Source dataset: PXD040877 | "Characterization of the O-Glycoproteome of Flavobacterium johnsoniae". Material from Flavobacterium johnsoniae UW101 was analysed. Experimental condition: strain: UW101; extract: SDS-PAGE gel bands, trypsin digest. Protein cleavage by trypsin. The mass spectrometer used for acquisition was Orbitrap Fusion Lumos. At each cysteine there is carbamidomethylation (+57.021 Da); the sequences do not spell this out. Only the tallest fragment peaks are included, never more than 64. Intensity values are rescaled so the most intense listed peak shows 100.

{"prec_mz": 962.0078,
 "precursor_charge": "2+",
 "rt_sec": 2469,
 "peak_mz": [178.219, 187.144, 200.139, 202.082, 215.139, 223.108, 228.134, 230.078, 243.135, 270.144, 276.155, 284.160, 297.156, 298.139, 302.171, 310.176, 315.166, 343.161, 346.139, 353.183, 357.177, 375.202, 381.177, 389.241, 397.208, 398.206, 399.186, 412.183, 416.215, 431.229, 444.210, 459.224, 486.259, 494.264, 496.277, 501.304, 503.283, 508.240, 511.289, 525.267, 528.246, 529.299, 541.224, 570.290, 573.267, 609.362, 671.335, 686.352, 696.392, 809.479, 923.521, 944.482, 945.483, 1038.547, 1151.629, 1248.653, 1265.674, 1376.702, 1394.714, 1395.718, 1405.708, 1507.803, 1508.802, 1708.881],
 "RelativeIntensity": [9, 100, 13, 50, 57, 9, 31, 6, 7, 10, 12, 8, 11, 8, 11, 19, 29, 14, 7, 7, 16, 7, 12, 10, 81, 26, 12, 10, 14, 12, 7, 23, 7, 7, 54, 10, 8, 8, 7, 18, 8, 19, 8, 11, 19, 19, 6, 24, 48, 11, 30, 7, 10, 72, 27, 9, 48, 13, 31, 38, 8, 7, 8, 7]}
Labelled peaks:
310.176	y2 +YK
397.208	y3 +S
496.277	y4 +V
609.362	y5 +I
696.392	y6 +S
809.479	y7 +L
923.521	y8 +N
1038.547	y9 +D
1151.629	y10 +I
1265.674	y11 +N
1394.714	y12 +E
1507.803	y13 +L
1708.881	y15 +SN
215.139	b2 +TI
302.171	b3 +S
416.215	b4 +N
529.299	b5 +L
1248.653	y11-NH3
1376.702	y12-H2O
284.160	b3-H2O
398.206	b4-H2O
399.186	b4-NH3
511.289	b5-H2O
1508.802	b14-H2O
187.144	a2
501.304	a5
200.139	NL-CO internal
202.082	SN internal
228.134	NL internal
230.078	DN internal
243.135	LE internal
297.156	ISN-H2O internal
315.166	ISN internal
343.161	NID internal
357.177	NLE internal
444.210	SNLE internal
1395.718	y12 13C
ID: TISNLENIDNLSIVSYK
ID confidence: firm
PTMs: none; Elemental formula: C84H139N21O30; Error: +0.7 ppm; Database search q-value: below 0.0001; Taxon: Flavobacterium johnsoniae; Neutral mass: 1922.001 Da; Order not fixed by the main ion series: T1-I2, Y16-K17